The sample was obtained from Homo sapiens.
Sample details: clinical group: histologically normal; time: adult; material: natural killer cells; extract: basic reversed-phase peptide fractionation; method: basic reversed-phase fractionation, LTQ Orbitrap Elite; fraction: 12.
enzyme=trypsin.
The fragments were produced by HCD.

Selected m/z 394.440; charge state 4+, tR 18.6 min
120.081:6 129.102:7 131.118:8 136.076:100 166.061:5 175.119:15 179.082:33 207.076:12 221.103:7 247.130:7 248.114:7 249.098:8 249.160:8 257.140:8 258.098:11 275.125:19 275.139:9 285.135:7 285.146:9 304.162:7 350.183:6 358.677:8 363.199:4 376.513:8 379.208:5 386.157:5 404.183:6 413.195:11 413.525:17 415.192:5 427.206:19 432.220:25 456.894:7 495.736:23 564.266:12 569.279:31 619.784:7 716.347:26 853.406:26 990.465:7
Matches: {"(+43.01)-YLQHHHFHQER": "99%"}
Modifications: carbamylation on the N-terminus
Chemical formula: C70H95N25O18
Cleavages seen: 9 of 10
Fragment ions:
120.081 6 F immonium
129.102 7 unassigned
131.118 8 unassigned
136.076 100 Y immonium
166.061 5 unassigned
175.119 15 y1
179.082 33 a1
207.076 12 b1
221.103 7 unassigned
247.130 7 HH-CO internal
248.114 7 unassigned
249.098 8 unassigned
249.160 8 unassigned
257.140 8 HF-CO internal
258.098 11 unassigned
275.125 19 HH internal
275.139 9 unassigned
285.135 7 HF internal
285.146 9 y4^2
304.162 7 y2
350.183 6 unassigned
358.677 8 y5^2
363.199 4 unassigned
376.513 8 y8^3
379.208 5 LQH internal
386.157 5 unassigned
404.183 6 unassigned
413.195 11 FHQ internal
413.525 17 unassigned
415.192 5 y3-NH3
427.206 19 y6^2
432.220 25 y3
456.894 7 y10^3
495.736 23 y7^2
564.266 12 y8^2
569.279 31 y4
619.784 7 y9-NH3^2
716.347 26 y5
853.406 26 y6
990.465 7 y7